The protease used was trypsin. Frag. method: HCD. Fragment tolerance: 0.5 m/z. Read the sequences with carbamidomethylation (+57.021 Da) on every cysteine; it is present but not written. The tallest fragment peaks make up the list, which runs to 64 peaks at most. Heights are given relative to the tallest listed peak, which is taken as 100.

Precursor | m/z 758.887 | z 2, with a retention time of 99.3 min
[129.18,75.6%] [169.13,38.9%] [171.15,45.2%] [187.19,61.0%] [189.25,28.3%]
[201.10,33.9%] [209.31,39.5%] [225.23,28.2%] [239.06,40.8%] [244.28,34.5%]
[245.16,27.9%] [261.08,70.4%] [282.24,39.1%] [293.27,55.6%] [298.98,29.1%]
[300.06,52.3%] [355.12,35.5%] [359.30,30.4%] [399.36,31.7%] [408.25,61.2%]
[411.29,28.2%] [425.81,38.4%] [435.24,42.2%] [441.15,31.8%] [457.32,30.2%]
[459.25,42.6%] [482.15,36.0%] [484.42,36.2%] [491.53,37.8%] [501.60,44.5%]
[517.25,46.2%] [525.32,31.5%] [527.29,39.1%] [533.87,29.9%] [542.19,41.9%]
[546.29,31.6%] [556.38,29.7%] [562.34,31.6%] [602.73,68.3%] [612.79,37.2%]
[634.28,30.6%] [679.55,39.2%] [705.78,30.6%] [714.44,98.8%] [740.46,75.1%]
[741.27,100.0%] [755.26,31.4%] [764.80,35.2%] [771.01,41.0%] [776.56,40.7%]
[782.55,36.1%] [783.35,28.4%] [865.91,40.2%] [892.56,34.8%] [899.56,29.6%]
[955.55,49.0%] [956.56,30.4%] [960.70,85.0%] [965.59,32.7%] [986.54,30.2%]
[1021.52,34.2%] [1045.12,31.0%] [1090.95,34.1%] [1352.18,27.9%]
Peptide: VAEYVGLETFFNK
Est. probability: 99%
Chemical formula: C72H105N15O21; Calculated mass: 1515.7609 Da; Matched intensity: 16%; Precursor neutral mass: 1515.759 Da
Labelled peaks: 171.15 is b2 | 261.08 is y2 | 300.06 is b3 | 408.25 is y3 | 562.34 is b5 | 714.44 is b7-H2O | 955.55 is y8 | 956.56 is y8 M+1